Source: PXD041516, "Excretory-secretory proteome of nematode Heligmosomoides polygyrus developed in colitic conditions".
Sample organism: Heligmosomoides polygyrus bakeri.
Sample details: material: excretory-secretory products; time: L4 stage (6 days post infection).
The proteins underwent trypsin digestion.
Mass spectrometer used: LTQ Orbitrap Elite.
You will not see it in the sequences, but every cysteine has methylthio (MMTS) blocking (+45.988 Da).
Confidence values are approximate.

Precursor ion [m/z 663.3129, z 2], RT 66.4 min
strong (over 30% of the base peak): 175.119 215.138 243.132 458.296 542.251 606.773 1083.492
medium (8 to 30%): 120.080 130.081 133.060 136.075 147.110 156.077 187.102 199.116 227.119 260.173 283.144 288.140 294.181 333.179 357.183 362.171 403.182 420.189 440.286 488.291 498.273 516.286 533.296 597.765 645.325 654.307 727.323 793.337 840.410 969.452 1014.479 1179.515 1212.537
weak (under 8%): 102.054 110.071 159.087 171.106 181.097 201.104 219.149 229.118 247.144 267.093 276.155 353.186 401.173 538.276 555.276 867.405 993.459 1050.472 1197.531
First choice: IENELGDSLGEK + a sodium ion in place of a proton (+21.982 Da) (site open) (90%)
From protein: Lipocln_cytosolic_FA-bd_dom domain-containing protein (HPBE_LOCUS12866, A0A183FWN1)
Location: 40-51
Measured neutral mass: 1324.611 Da
Fragment annotation: 102.054 -> Imm-E | 147.110 -> y(1)+ | 215.138 -> a(2)+ | 243.132 -> b(2)+ | 276.155 -> y(2)+ | 333.179 -> y(3)+ | 357.183 -> b(3)+ | 533.296 -> y(5)+ | 542.251 -> y(10)++ | 597.765 -> y(11)-H2O++ | 606.773 -> y(11)++ | 654.307 -> precursor-H2O++ | 727.323 -> y(7)+ | 793.337 -> b(7)+ | 840.410 -> y(8)+ | 969.452 -> y(9)+ | 993.459 -> b(9)+ | 1050.472 -> b(10)+ | 1083.492 -> y(10)+ | 1179.515 -> b(11)+ | 1212.537 -> y(11)+